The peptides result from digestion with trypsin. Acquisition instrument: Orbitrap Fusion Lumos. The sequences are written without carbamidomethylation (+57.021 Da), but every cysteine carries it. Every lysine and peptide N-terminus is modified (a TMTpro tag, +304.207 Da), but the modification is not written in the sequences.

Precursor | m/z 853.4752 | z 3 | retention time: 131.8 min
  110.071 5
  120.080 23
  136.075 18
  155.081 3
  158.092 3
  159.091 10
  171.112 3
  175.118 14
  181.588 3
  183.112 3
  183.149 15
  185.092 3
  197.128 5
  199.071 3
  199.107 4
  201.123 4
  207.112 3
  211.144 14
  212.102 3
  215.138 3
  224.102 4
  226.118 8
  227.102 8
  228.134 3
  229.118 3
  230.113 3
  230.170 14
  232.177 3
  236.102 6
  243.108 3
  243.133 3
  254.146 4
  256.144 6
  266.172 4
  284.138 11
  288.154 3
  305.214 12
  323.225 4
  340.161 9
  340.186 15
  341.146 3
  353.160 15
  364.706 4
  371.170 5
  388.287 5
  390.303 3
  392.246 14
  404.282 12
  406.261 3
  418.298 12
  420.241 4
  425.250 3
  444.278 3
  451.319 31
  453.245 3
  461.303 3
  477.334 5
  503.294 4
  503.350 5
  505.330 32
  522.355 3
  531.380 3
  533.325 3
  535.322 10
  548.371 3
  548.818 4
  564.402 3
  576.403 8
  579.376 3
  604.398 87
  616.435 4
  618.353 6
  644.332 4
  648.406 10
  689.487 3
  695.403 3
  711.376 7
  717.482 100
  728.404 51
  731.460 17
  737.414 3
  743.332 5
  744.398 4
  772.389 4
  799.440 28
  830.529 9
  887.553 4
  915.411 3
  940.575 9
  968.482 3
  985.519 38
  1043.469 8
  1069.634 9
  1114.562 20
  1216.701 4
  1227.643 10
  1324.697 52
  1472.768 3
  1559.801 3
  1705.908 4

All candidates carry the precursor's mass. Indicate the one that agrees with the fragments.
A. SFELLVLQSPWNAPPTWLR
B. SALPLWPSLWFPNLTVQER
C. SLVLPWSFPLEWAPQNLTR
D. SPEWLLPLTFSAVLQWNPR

Candidate C.

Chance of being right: 99%
Peak labels: 120.08 Imm-F, 158.09 y1-NH3, 159.09 Imm-W, 175.12 y1, 183.15 internal LP-CO, 197.13 internal LT-H2O, 211.14 internal LP, 215.14 internal LT, 226.12 internal PQ, 228.13 internal NL, 243.11 internal QN, 243.13 internal LE, 256.14 internal PW-CO, 284.14 internal PW, 305.21 intact tag, 340.16 internal PQN, 340.19 internal PLE, 353.16 internal PWS-H2O, 364.71 y6(2+), 371.17 internal PWS, 392.25 b1, 453.25 internal PQNL, 477.33 a2, 503.29 y4, 505.33 b2, 576.40 a3, 604.40 b3, 689.49 a4, 711.38 y6-NH3, 717.48 b4, 728.40 y6, 799.44 y7, 985.52 y8, 1069.63 b7-H2O, 1114.56 y9, 1216.70 b8-H2O, 1227.64 y10, 1324.70 y11